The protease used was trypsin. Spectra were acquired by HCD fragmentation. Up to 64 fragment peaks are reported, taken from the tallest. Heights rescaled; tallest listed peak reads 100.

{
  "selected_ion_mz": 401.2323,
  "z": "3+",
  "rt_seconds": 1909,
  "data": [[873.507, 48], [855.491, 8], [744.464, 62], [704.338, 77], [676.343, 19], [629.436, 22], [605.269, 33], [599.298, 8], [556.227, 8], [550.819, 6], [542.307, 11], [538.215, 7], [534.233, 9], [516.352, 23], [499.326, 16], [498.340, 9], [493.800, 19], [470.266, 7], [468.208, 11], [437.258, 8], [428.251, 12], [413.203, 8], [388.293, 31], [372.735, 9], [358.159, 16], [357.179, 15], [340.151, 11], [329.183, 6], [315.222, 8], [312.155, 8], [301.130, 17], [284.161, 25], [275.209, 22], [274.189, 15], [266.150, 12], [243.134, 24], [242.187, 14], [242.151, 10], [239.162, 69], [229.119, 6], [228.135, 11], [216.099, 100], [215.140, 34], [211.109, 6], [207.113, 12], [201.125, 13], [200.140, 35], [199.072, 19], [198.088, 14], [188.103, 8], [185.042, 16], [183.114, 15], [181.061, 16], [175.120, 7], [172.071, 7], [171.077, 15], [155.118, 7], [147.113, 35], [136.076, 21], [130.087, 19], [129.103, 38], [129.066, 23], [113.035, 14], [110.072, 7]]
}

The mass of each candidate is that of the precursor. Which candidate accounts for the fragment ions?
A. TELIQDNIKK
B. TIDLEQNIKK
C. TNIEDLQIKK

Choose C, TNIEDLQIKK.

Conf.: very high, 99%
Annotation: b2 at 216.099, y6 at 744.464, y7 at 873.507, y1-H2O at 129.103, y1 at 147.113, internal NI-CO at 200.140, internal IE-CO at 215.140, y3 at 388.293, internal IE at 243.134, y4 at 516.352, y2 at 275.209, y5 at 629.436, y1-NH3 at 130.087, y8++ at 493.800, b2-NH3 at 199.072, y4-NH3 at 499.326, internal IED at 358.159, internal NIE at 357.179, internal IK at 242.187, b2-H2O at 198.088, internal DL-CO at 201.125, y7-H2O++ at 428.251, internal NI at 228.135, y9-NH3++ at 542.307, internal IED-H2O at 340.151, internal LQ at 242.151, y6++ at 372.735, y4-H2O at 498.340, a2 at 188.103, y7-H2O at 855.491, b5-NH3 at 556.227, b3-NH3 at 312.155, y7++ at 437.258, y5++ at 315.222, b3 at 329.183, internal DL at 229.119, y9++ at 550.819